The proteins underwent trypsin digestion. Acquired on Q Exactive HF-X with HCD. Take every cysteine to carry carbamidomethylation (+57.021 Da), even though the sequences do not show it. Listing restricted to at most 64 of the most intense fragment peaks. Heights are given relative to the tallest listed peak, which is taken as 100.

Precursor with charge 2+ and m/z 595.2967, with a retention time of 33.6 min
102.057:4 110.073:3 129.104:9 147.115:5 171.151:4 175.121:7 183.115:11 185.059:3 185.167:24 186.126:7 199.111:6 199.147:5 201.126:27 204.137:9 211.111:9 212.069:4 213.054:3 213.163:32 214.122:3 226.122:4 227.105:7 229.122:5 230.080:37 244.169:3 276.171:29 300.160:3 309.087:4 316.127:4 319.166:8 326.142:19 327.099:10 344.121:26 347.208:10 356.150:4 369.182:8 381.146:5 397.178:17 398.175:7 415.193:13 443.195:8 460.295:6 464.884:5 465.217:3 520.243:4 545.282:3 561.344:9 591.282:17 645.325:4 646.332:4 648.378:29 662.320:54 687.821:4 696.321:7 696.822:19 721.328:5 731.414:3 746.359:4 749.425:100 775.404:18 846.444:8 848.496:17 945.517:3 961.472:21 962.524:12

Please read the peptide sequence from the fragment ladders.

The precursor ion at m/z 595.2967 carries charge 2+, so its neutral mass is 1188.579 Da.

Here is the y series, read from the C-terminus and starting from water plus a proton (19.018):
y1 175.121: +156.103 = R
y2 276.171: +101.050 = T
y4 520.243: +244.072 = a gap that fits D + E, or M(+15.99) + P (order open)
y5 591.282: +71.039 = A
y6 662.320: +71.038 = A
y7 775.404: +113.084 = L/I
y8 846.444: +71.040 = A
y9 961.472: +115.028 = D
Remaining mass between the last y ion and MH+: 228.11 = a gap that fits D + L/I, or E + V (order open)

From a start of one proton (1.007), the b ions read from the N-terminal end:
b2 229.122: +228.115 = a gap that fits D + L/I, or E + V (order open)
b(n) 415.193: +186.071 = a gap that fits W, or A + D, or E + G (order open)

So far the sequence reads [gap 228.115]DALAA[gap 244.072]TR, with masses in place of the unread parts. L is written for L/I.

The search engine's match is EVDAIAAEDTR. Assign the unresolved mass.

EV accounts for the 228.115 gap (calc. 228.111).
ED accounts for the 244.072 gap (calc. 244.070).
The peptide's calculated mass is 1188.562 Da.

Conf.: 99%
Annotation: 102.057 is a1, 175.121 is y1, 201.126 is a2, 211.111 is b2-H2O, 229.122 is b2, 276.171 is y2, 300.160 is internal DAI, 326.142 is b3-H2O, 397.178 is b4-H2O, 415.193 is b4, 520.243 is y4, 591.282 is y5, 662.320 is y6, 775.404 is y7, 846.444 is y8, 961.472 is y9